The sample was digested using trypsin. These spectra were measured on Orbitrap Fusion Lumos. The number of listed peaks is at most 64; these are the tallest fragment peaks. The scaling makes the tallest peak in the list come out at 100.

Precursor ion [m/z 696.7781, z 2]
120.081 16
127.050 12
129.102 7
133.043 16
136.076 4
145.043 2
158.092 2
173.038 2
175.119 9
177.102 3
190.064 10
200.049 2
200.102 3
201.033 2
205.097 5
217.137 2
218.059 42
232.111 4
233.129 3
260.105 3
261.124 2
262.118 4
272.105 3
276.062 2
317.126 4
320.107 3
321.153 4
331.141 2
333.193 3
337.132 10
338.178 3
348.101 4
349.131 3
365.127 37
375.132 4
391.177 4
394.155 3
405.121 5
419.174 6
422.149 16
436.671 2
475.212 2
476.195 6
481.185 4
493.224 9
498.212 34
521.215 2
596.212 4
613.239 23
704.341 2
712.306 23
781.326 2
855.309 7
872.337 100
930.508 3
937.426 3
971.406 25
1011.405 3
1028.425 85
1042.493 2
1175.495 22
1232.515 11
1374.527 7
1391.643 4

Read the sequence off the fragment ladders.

The neutral mass of the precursor (m/z 696.7781, 2+) is 1391.542 Da.

y ladder (C-terminus first), start = water + proton (19.018):
y1 175.119: +156.101 = R
y2 338.178: +163.059 = Y
y3 498.212: +160.034 = C(+57.02)
y4 613.239: +115.027 = D
y5 712.306: +99.067 = V
y6 872.337: +160.031 = C(+57.02)
y7 971.406: +99.069 = V
y8 1028.425: +57.019 = G
y9 1175.495: +147.070 = F
y10 1232.515: +57.020 = G
Spacing between the final y ion and MH+: 160.03 = C(+57.02)

b series read N-terminus first; origin at a proton (1.007):
b2 218.059: +217.052 = a gap, perhaps C(+57.02) + G
b3 365.127: +147.068 = F
b4 422.149: +57.022 = G
b5 521.215: +99.066 = V

The peptide comes out as C[+57.0215]GFGVC[+57.0215]VDC[+57.0215]YR, calculated mass 1391.542 Da.

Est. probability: 99%
Matched peaks:
* 872.337 = y6
* 1028.425 = y8
* 218.059 = b2
* 365.127 = b3
* 498.212 = y3
* 971.406 = y7
* 712.306 = y5
* 613.239 = y4
* 1175.495 = y9
* 120.081 = immonium F
* 133.043 = a1
* 422.149 = b4
* 1232.515 = y10
* 190.064 = a2
* 337.132 = a3
* 175.119 = y1
* 493.224 = a5
* 855.309 = y6-NH3
* 205.097 = internal GF
* 596.212 = y4-NH3
* 481.185 = y3-NH3
* 262.118 = internal GFG
* 375.132 = internal C[+57.0215]VD
* 232.111 = internal VC[+57.0215]-CO
* 136.076 = immonium Y
* 317.126 = internal GVC[+57.0215]
* 321.153 = y2-NH3
* 338.178 = y2
* 260.105 = internal VC[+57.0215]
* 394.155 = a4
* 1011.405 = y8-NH3
* 177.102 = internal GF-CO
* 521.215 = b5
* 276.062 = internal DC[+57.0215]
* 158.092 = y1-NH3
* 200.049 = b2-H2O
* 436.671 = y6++